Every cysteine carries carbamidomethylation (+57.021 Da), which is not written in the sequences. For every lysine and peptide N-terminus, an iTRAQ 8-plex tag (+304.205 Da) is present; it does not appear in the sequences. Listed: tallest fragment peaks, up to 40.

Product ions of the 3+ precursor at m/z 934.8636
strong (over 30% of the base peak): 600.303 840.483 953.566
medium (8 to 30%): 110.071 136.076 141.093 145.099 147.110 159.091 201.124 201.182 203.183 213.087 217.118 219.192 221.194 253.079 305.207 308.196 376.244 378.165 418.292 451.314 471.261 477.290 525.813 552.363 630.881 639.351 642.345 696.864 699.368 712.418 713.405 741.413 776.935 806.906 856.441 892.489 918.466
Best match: KFYDDN(deam)GYVVIDVLTK
Estimated confidence: 0.80
Explained peaks: 451.31 [y1] | 552.36 [y2] | 639.35 [b5(2+)] | 696.86 [b6(2+)] | 806.91 [b8(2+)] | 856.44 [b9(2+)] | 136.08 [immonium Y]

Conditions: Origin (species): Penaeus vannamei. Experimental condition: material: hepatopancreas; treatment: white spot syndrome virus infection; time: 12 h post infection. Proteolysis: trypsin. Note that the instrument was Q Exactive HF.